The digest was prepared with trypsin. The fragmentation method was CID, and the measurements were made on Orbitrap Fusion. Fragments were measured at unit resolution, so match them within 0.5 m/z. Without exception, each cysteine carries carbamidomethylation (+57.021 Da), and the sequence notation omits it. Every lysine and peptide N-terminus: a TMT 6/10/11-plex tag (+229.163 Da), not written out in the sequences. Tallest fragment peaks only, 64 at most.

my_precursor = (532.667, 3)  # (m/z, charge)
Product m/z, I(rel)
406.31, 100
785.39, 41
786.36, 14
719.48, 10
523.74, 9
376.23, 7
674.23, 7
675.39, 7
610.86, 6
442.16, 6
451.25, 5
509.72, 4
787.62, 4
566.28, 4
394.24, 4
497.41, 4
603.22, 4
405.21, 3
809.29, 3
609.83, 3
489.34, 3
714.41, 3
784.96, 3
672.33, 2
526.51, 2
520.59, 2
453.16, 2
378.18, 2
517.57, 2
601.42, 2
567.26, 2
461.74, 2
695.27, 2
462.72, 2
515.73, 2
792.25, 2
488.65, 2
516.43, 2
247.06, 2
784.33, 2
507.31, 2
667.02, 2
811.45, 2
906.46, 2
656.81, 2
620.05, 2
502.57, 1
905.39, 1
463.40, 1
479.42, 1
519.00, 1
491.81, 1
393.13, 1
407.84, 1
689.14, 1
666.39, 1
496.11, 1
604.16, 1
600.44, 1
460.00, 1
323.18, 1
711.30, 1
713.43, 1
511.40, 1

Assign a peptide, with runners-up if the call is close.
EELAIPPQIK (prob. 99%)

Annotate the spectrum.
376.23: y1
406.31: y5++
489.34: y2
601.42: b3
672.33: b4
714.41: y4
785.39: b5
786.36: b5 13C

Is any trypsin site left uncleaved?
There are none.

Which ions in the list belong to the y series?
y1, y2, y4 and y5.

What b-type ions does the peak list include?
b3, b4 and b5.

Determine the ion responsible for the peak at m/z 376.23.
m/z: 376.23 | Ion: y1 | Description: the last residue (K), charge 1+